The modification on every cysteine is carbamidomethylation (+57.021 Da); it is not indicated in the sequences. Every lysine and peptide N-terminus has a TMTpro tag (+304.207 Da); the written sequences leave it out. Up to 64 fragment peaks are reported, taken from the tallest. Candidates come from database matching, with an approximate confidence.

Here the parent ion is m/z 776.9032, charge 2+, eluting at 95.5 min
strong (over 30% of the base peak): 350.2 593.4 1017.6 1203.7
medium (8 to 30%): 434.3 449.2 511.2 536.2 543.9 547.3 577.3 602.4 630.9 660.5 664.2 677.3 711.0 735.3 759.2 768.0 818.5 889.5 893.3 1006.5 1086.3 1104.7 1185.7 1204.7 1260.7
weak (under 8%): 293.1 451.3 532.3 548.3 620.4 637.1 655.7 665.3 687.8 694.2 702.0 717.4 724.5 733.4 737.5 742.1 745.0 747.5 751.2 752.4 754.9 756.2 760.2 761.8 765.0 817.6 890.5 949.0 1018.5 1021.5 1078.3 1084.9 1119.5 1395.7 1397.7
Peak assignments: 293.1 y2 +CN | 350.2 y3 +G | 449.2 y4 +V | 536.2 y5 +S | 664.2 y6 +Q | 735.3 y7 +A | 893.3 y9 +GT | 1006.5 y10 +L | 1119.5 y11 +I | 434.3 b1 +E | 547.3 b2 +I | 660.5 b3 +L | 717.4 b4 +G | 818.5 b5 +T | 889.5 b6 +A | 1017.6 b7 +Q | 1104.7 b8 +S | 1203.7 b9 +V | 1260.7 b10 +G | 1185.7 b9-H2O | 768.0 prec-H2O++ | 548.3 b2 M+1 | 665.3 y6 M+1 | 890.5 b6 M+1 | 1018.5 b7 M+1 | 1204.7 b9 M+1
ID: EILGTAQSVGCN (99%)
PTMs: only the fixed ones
Matched intensity: 64%
Cleavages seen: 10 of 11
Source protein: Large ribosomal subunit protein uL11 (RPL12, P30050)
Protein's organism: Homo sapiens
Cleavage: one end was not made by the enzyme

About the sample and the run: The biological material was derived from Homo sapiens. Recorded for this sample: strain: HEK293; material: streptavidin pulldown of cell lysate; extract: biotinylated proteins (BASU proximity labelling, streptavidin enrichment); mixed conditions: ZIKV sfRNA-BoxB or control RNA motif, Zika virus or mock infection. Digestion protease: trypsin. Acquisition details: instrument Q Exactive HF, fragmentation CID. MS2 resolution: low (0.5 m/z tolerance).